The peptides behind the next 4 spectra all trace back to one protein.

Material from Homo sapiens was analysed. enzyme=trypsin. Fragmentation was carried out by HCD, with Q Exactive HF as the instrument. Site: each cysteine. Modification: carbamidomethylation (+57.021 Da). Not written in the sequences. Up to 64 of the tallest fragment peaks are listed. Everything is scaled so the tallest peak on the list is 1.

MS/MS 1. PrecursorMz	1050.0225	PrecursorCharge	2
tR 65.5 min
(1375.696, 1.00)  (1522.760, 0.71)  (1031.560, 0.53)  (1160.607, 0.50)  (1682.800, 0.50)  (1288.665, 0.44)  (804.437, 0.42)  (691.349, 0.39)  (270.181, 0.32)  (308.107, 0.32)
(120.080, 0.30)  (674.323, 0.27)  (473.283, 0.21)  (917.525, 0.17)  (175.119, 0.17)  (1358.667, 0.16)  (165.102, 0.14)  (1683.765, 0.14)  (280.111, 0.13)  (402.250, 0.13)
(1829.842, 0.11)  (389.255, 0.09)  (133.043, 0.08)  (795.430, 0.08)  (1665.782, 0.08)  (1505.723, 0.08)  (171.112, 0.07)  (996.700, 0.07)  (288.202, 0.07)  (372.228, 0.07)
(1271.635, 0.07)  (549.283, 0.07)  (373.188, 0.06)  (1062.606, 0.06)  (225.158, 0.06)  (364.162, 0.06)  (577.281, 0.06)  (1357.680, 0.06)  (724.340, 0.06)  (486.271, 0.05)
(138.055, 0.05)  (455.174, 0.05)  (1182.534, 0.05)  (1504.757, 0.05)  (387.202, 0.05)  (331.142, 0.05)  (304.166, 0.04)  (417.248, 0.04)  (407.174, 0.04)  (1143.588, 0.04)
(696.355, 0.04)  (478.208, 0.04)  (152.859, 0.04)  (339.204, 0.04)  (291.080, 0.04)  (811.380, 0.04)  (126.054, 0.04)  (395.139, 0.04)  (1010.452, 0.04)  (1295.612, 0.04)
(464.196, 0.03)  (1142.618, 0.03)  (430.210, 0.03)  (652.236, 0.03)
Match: LGVFCFSQENIIW(diox)ANLR
Confidence: high, 90%
Close rivals: none
Interpreted peaks: y1+ at 175.119; y2+ at 288.202; y3+ at 402.250; y4+ at 473.283; y5+ at 691.349; y6+ at 804.437; y7+ at 917.525; y8+ at 1031.560; y9+ at 1160.607; y10+ at 1288.665; y11+ at 1375.696; y12+ at 1522.760; y13+ at 1682.800; y14+ at 1829.842; b2+ at 171.112; b3+ at 270.181; b4+ at 417.248; b5+ at 577.281; b6+ at 724.340; b7+ at 811.380; b10+ at 1182.534; b11+ at 1295.612; y5-NH3+ at 674.323; y9-NH3+ at 1143.588; y10-NH3+ at 1271.635; y11-H2O+ at 1357.680; y11-NH3+ at 1358.667; y12-H2O+ at 1504.757; y12-NH3+ at 1505.723; y13-NH3+ at 1665.782; a4+ at 389.255; a5+ at 549.283; a6+ at 696.355; FC-CO internal at 280.111; GVF internal at 304.166; FC internal at 308.107; CFS internal at 395.139; VFC internal at 407.174; FCF internal at 455.174; GVFC internal at 464.196; Imm-F at 120.080; Imm-C(cam) at 133.043

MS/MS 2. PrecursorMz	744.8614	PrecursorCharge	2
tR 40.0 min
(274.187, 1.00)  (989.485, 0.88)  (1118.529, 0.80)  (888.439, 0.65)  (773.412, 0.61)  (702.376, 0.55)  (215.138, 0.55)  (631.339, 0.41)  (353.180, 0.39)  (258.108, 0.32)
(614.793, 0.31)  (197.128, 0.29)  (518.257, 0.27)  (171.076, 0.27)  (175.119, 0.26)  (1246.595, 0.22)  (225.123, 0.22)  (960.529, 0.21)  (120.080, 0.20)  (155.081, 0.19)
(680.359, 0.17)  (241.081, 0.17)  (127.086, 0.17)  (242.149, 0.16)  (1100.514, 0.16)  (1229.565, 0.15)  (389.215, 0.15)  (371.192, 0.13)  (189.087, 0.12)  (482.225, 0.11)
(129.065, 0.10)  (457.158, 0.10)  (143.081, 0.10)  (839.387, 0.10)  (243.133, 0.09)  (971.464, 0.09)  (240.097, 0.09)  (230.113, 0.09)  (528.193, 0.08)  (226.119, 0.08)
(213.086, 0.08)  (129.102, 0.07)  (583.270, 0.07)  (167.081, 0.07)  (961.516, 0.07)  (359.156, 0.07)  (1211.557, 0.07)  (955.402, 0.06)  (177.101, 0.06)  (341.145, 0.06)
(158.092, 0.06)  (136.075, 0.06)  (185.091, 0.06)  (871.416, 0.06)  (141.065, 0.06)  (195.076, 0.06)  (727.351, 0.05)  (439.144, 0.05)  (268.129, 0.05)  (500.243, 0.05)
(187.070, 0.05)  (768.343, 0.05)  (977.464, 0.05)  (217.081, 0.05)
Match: ELQETN(deam)AALQ(deam)DVR
Confidence: very high, 99%
Close rivals: none
Interpreted peaks: y1+ at 175.119; y2+ at 274.187; y3+ at 389.215; y4+ at 518.257; y5+ at 631.339; y6+ at 702.376; y7+ at 773.412; y8+ at 888.439; y9+ at 989.485; y10+ at 1118.529; y11+ at 1246.595; b2+ at 243.133; b3+ at 371.192; b9+ at 971.464; b10+ at 1100.514; y1-NH3+ at 158.092; y4-H2O+ at 500.243; y8-NH3+ at 871.416; y11-NH3+ at 1229.565; y11-H2O++ at 614.793; b2-H2O+ at 225.123; b3-H2O+ at 353.180; b4-H2O+ at 482.225; b5-H2O+ at 583.270; a2+ at 215.138; AA internal at 143.081; N(deam)A internal at 187.070; TN(deam)-CO internal at 189.087; TN(deam) internal at 217.081; QE-CO internal at 230.113; QE-H2O internal at 240.097; LQ internal at 242.149; QE internal at 258.108; QET-H2O internal at 341.145; QET internal at 359.156

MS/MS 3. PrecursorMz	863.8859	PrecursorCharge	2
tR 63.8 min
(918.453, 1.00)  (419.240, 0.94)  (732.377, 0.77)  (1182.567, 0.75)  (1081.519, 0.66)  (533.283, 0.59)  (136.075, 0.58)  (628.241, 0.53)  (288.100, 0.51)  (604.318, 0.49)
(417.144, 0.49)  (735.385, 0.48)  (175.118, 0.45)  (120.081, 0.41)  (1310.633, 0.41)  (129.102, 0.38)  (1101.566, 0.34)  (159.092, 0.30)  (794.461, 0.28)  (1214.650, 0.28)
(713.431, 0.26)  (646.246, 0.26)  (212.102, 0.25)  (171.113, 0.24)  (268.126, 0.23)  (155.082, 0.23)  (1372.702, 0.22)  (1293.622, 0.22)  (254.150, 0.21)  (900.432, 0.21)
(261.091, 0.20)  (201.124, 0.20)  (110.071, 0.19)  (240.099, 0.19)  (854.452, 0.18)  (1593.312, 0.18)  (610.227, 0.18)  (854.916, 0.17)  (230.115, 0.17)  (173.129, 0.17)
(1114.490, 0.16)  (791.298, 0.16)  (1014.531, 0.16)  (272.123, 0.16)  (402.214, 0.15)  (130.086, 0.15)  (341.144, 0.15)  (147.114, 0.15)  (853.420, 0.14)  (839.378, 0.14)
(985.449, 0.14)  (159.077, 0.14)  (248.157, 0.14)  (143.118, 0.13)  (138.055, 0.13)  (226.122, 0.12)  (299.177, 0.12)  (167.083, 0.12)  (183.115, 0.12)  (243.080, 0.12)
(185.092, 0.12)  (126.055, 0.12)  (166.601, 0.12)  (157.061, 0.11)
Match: (fo)-QMEQTYWQANPFR
Confidence: high, 90%
Close rivals: none
Interpreted peaks: y1+ at 175.118; y3+ at 419.240; y4+ at 533.283; y5+ at 604.318; y6+ at 732.377; y7+ at 918.453; y8+ at 1081.519; y9+ at 1182.567; y10+ at 1310.633; b1+ at 157.061; b2+ at 288.100; b3+ at 417.144; b5+ at 646.246; y3-NH3+ at 402.214; b5-H2O+ at 628.241; b6-H2O+ at 791.298; NP internal at 212.102; QT internal at 230.115; ME-H2O internal at 243.080; ME internal at 261.091; Imm-F at 120.081; Imm-Y at 136.075; Imm-W at 159.092

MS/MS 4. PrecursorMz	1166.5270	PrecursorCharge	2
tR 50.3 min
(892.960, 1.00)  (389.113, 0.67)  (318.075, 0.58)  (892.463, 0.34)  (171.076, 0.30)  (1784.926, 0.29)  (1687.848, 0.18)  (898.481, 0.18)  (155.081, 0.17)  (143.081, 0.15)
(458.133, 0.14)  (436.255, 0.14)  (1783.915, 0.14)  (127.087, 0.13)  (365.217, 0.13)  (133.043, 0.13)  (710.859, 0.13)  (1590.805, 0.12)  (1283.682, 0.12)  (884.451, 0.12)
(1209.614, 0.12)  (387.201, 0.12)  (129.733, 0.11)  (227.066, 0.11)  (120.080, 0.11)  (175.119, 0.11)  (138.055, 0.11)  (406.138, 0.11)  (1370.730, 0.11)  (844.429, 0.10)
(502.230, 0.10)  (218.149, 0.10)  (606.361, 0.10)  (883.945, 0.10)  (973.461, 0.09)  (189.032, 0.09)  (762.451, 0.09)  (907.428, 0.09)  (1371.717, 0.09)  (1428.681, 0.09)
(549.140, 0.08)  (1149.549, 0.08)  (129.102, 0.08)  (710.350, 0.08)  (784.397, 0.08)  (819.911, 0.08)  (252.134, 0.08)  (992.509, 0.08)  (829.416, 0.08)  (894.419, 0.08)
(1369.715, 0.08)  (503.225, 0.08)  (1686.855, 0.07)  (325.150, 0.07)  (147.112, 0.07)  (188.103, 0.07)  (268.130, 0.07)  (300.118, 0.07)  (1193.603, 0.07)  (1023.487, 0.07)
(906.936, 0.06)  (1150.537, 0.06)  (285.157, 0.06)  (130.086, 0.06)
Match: (fo)-CEACPPGYSGPTHQGVGLAFAK
Confidence: high, 90%
Close rivals: none
Interpreted peaks: y1+ at 147.112; y2+ at 218.149; y3+ at 365.217; y4+ at 436.255; y6+ at 606.361; y8+ at 762.451; y14+ at 1369.715; y17+ at 1686.855; y18+ at 1783.915; y18++ at 892.463; b1+ at 189.032; b2+ at 318.075; b3+ at 389.113; b4+ at 549.140; y1-H2O+ at 129.102; y1-NH3+ at 130.086; y18-NH3++ at 883.945; PPG internal at 252.134; QGV internal at 285.157; PPGYS internal at 502.230; Imm-F at 120.080; Imm-C(cam) at 133.043; y18-NH3++ iso1 at 884.451; y14+ iso1 at 1370.730; y18+ iso1 at 1784.926

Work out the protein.
Cartilage oligomeric matrix protein (COMP, P49747).

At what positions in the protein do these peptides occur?
ELQETNAALQDVR (37-49), CEACPPGYSGPTHQGVGLAFAK (151-172), QMEQTYWQANPFR (616-628), LGVFCFSQENIIWANLR (722-738).

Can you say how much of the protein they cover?
Covered: 65 of 757 residues = 9%.